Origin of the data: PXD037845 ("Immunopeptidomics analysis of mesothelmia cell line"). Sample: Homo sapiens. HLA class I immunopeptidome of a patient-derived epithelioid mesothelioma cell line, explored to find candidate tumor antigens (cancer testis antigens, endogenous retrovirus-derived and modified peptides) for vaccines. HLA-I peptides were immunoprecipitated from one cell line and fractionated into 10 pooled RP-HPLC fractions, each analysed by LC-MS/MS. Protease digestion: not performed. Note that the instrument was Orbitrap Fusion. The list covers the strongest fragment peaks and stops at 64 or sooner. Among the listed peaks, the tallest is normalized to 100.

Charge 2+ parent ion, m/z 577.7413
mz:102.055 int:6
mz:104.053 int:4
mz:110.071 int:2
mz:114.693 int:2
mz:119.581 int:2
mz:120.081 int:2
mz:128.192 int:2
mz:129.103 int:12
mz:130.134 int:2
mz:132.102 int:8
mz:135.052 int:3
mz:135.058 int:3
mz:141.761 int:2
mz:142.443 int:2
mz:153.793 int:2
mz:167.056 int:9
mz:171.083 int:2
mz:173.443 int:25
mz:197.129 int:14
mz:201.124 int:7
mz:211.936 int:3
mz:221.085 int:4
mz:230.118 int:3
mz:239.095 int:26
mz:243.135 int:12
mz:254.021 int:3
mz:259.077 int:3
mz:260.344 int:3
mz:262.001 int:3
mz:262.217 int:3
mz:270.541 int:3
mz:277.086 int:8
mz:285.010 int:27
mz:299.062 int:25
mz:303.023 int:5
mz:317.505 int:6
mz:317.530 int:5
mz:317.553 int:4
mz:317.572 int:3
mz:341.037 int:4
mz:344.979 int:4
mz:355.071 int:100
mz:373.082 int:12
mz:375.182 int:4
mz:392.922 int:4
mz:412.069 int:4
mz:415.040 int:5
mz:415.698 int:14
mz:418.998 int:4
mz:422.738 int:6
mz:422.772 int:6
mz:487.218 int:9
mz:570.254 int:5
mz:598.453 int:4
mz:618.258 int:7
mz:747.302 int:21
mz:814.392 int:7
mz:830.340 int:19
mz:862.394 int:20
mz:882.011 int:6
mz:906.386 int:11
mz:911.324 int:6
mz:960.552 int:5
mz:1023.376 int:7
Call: KENDMEM[Oxidation]EI, probability 0.90
Modified residues: oxidation on M7; Formula: C45H75N11O20S2; Monoisotopic mass: 1153.4631 Da; Mass error: +4.3 ppm; Share of listed intensity explained: 17%; Backbone bonds with an ion: 4 of 8; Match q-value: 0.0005; Protein match: ESF1 homolog (ESF1, Q9H501); Precursor neutral mass: 1153.468 Da
Labelled peaks:
* 102.055 = imm. E
* 104.053 = imm. M
* 132.102 = y1
* 243.135 = y2-H2O
* 487.218 = b4
* 618.258 = b5
* 747.302 = b6
* 830.340 = b7-CH4SO
* 1023.376 = b8